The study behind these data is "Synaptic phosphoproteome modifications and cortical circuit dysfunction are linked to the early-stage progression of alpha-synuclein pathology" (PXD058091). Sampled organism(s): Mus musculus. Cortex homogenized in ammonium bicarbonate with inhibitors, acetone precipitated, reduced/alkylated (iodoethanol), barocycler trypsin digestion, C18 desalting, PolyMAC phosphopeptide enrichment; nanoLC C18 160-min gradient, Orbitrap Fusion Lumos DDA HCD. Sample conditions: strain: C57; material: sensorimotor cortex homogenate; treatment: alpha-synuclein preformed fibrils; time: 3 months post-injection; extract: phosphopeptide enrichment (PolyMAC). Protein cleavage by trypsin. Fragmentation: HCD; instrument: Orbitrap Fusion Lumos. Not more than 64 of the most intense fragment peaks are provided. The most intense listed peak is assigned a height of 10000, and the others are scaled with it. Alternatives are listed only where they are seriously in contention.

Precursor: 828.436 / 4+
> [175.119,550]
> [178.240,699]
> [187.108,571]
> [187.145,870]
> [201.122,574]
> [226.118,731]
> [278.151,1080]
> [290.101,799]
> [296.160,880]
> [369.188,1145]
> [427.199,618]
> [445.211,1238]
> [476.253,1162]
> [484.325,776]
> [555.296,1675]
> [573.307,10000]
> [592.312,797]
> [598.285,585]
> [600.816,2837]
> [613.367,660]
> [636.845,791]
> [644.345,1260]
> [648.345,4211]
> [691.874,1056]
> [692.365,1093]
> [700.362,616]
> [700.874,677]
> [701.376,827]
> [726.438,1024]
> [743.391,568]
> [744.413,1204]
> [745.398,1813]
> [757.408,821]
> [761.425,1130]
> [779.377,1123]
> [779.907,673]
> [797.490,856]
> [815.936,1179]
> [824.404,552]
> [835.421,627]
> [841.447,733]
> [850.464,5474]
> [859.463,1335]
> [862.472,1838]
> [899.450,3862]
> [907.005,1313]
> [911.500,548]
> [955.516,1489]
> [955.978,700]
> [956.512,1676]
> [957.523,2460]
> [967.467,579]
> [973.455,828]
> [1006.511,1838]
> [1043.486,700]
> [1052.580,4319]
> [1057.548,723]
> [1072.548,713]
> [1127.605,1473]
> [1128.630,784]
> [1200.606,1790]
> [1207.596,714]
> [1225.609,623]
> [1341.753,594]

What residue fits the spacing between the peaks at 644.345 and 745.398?
The distance between the peaks is 101.053, which fits the residue mass of threonine (T), 101.048.

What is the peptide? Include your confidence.
VKKQELANSSDVTLPDRPLS[Phospho]PPLTAPPTMK
Confidence: 0.99

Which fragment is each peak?
internal-VT 201.122
y2 278.151
internal-PPT 296.160
internal-PDR 369.188
internal-PPTM 427.199
y4 476.253
b4 484.325
y5-H2O 555.296
y5 573.307
b11-NH3^2+ 592.312
b11^2+ 600.816
b5 613.367
y6 644.345
b13-H2O^2+ 691.874
b13-NH3^2+ 692.365
b13^2+ 700.874
b13^2+ isotope 701.376
b6 726.438
y14-H3PO4^2+ 744.413
y7 745.398
b14^2+ 757.408
b7 797.490
y8-NH3 841.447
y16-H3PO4^2+ 850.464
y16^2+ 899.450
y17-H3PO4^2+ 907.005
y9 955.516
y17^2+ 955.978
y9 isotope 956.512
y18-H3PO4^2+ 957.523
y18^2+ 1006.511
y10 1052.580
b11 1200.606

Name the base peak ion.
At m/z 573.307 the ion is y5, which denotes the last 5 residues (PPTMK), charge 1+.

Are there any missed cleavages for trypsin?
2, namely after K2 and K3.

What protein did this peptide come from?
Rap1 GTPase-activating protein 2 (Rap1gap2, Q5SVL6), residues 7 to 36.

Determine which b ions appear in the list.
b4, b5, b6, b7, b11, b13 and b14.